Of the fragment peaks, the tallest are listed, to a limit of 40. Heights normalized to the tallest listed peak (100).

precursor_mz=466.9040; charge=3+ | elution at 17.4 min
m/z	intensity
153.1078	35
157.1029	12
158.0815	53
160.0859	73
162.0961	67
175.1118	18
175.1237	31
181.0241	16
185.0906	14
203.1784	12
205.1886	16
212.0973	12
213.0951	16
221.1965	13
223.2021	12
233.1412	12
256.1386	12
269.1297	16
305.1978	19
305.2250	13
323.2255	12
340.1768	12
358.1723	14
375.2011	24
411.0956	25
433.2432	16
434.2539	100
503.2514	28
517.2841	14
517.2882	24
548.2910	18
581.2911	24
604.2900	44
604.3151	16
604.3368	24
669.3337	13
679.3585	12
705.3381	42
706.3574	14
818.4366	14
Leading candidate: [+304.2054]-EM[+15.9949]LTTQAER (confidence 99%)
Theoretical neutral mass: 1397.7127 Da; Share of listed intensity explained: 23%
Annotated peaks: 358.17: y3-NH3+, 375.20: y3+, 434.25: b1+, 503.25: y4+, 581.29: b2+, 604.32: y5+, 818.44: y7+

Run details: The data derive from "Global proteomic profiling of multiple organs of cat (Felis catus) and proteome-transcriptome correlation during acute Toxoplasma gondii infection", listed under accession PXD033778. The specimen is from Felis catus. Experimental condition: time: 7 days post-infection. Peptides were generated by digestion with trypsin. Spectra from TripleTOF 5600.